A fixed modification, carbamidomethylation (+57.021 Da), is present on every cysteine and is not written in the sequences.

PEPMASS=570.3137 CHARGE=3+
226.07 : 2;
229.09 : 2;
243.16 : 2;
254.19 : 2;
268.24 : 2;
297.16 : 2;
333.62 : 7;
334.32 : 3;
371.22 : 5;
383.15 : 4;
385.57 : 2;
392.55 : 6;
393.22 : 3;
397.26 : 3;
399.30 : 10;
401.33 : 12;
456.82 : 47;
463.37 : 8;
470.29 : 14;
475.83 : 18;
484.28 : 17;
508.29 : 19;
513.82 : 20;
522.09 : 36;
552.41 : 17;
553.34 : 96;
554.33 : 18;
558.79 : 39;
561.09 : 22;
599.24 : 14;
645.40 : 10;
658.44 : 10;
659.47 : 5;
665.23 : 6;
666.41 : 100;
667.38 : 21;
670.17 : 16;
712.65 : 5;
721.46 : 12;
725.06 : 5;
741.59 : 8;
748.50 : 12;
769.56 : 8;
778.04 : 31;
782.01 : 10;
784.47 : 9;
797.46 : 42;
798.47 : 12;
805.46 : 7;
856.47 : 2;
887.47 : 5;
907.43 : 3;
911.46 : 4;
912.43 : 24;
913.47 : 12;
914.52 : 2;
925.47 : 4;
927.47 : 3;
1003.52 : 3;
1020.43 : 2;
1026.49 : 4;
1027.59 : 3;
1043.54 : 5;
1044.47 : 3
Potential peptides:
1. K(+8.01)AYVEANQMLGDLIK(+8.01) [0.99]
Calculated mass: 1707.9200 Da | Precursor mass error: -0.4 ppm | Species: Homo sapiens | Neutral mass: 1707.919 Da | Residues the ladder does not order: K1-Y3, A6-N7, G11-L13
Identified fragments:
268.24: y(2)
553.34: y(5)
666.41: y(6)
797.46: y(7)
399.30: y(7)²⁺
925.47: y(8)
463.37: y(8)²⁺
371.22: b(3)
470.29: b(4)
599.24: b(5)
784.47: b(7)
912.43: b(8)
456.82: b(8)²⁺
1043.54: b(9)
522.09: b(9)²⁺
721.46: b(13)²⁺
778.04: b(14)²⁺
1026.49: b(9)-NH3
554.33: y(5) isotope
667.38: y(6) isotope
798.47: y(7) isotope
913.47: b(8) isotope
1027.59: b(9)-NH3 isotope
1044.47: b(9) isotope

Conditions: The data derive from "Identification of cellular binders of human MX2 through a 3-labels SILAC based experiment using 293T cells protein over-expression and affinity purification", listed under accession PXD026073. Sample species: Homo sapiens. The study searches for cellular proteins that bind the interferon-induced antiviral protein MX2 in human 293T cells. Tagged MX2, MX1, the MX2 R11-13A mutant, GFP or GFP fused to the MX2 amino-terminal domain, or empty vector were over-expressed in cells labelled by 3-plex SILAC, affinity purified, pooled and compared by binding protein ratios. Peptides were generated by digestion with trypsin. Acquisition instrument: LTQ Orbitrap Velos. The fragment scans are low resolution (about ±0.5 m/z).